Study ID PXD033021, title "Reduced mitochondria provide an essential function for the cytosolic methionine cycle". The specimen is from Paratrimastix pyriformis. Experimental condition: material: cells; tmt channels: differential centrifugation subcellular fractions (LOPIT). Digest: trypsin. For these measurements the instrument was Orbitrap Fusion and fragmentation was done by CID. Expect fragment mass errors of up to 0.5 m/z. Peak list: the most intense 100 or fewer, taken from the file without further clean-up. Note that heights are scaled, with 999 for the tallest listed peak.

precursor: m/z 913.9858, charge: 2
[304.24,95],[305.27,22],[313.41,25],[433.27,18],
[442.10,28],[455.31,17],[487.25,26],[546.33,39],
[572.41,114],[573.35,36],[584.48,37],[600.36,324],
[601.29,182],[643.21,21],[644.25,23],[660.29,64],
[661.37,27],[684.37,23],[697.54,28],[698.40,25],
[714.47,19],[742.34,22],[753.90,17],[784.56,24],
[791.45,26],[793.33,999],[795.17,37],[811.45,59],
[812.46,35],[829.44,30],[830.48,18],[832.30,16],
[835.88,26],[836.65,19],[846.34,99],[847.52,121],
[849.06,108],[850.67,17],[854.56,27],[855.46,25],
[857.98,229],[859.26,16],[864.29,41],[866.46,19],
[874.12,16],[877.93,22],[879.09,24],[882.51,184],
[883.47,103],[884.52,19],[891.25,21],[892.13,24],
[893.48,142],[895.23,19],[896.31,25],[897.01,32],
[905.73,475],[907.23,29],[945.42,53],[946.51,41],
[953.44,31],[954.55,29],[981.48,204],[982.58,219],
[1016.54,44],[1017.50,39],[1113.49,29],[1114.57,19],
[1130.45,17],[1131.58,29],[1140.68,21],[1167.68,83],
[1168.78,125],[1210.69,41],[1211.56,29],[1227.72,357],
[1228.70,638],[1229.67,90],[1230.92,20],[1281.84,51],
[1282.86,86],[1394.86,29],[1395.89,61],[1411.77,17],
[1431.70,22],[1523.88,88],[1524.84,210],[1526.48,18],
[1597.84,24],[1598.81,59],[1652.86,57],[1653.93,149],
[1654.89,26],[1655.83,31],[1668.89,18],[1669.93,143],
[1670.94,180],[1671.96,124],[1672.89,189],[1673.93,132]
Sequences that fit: {"[+42.0106]-AEK[+229.1629]PNAVWNLEER": "99%"}
Chemical formula: C78[13C]4H128N21[15N]O25; Calculated monoisotopic mass: 1825.9526 Da; Precursor error: +2.5 ppm; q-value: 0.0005; Source protein: Importin subunit alpha (PAPYR_148, A0ABQ8UV00); Position in protein: 2-14; Species: Paratrimastix pyriformis; Neutral mass: 1825.957 Da
Matched peaks: [(304.24, "y(2)"), (433.27, "y(3)"), (546.33, "y(4)"), (572.41, "a(3)"), (600.36, "b(3)"), (660.29, "y(5)"), (661.37, "y(5) 13C"), (697.54, "b(4)"), (793.33, "y(11)^2 or b(5)-18"), (811.45, "b(5)"), (812.46, "b(5) 13C"), (829.44, "y(6)-17"), (830.48, "y(6)-17 13C"), (846.34, "y(6)"), (854.56, "a(6)"), (882.51, "b(6)"), (883.47, "b(6) 13C"), (945.42, "y(7)"), (981.48, "b(7)"), (1016.54, "y(8)"), (1113.49, "y(9)-17"), (1114.57, "y(9)-17 13C"), (1167.68, "b(8)"), (1210.69, "y(10)-17"), (1211.56, "y(10)-17 13C"), (1227.72, "y(10)"), (1281.84, "b(9)"), (1394.86, "b(10)"), (1523.88, "b(11)"), (1652.86, "b(12)")]